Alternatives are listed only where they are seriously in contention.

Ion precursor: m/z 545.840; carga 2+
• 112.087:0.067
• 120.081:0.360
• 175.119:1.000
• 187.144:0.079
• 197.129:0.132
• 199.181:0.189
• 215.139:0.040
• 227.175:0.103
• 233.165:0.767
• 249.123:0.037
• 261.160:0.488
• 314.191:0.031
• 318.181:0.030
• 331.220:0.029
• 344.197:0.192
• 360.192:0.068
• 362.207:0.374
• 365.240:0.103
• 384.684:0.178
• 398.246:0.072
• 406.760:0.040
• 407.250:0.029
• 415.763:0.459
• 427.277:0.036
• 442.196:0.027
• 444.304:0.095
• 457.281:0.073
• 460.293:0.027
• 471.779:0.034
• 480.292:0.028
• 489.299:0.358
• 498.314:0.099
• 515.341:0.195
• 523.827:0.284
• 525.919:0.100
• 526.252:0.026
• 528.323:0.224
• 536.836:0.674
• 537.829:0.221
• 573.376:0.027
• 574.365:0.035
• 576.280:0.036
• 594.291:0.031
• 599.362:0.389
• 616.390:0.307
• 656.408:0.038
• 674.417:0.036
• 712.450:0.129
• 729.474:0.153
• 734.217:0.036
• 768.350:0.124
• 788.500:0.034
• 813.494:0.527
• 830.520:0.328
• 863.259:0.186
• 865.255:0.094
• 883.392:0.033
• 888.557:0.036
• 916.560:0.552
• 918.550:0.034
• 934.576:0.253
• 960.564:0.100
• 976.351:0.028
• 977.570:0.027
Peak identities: y1 +R = 175.119, y2 +R = 331.220, y3 +L = 444.304, y4 +A = 515.341, y5 +T = 616.390, y6 +L = 729.474, y6^2 = 365.240, y7 +T = 830.520, y7^2 = 415.763, y8^2 +F = 489.299, b2 +LF = 261.160, b3 +T = 362.207, b8 = 916.560, y2-NH3 = 314.191, y3-NH3 = 427.277, y4-NH3 = 498.314, y5-NH3 = 599.362, y6-NH3 = 712.450, y7-NH3 = 813.494, y7-H2O^2 = 406.760, y7-NH3^2 = 407.250, y8-NH3 = 960.564, y8-H2O^2 = 480.292, b3-H2O = 344.197, b4-H2O = 457.281, a2 = 233.165, prec-H2O^2 = 536.836, internal-TL-CO = 187.144, internal-TL-H2O = 197.129, internal-TL = 215.139, internal-FT = 249.123, imm. R-NH3 = 112.087, imm. F = 120.081
Assignment: LFTLTALRR 99%
Modifications: none
Intensity explained: 76%
Source protein: Glutamine--tRNA ligase (QARS1, P47897)
Protein positions: 516-524
Organism: Homo sapiens
Order taken from the database: none

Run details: Organism: Homo sapiens. Proteins were cut into peptides with trypsin. Fragmentation: HCD.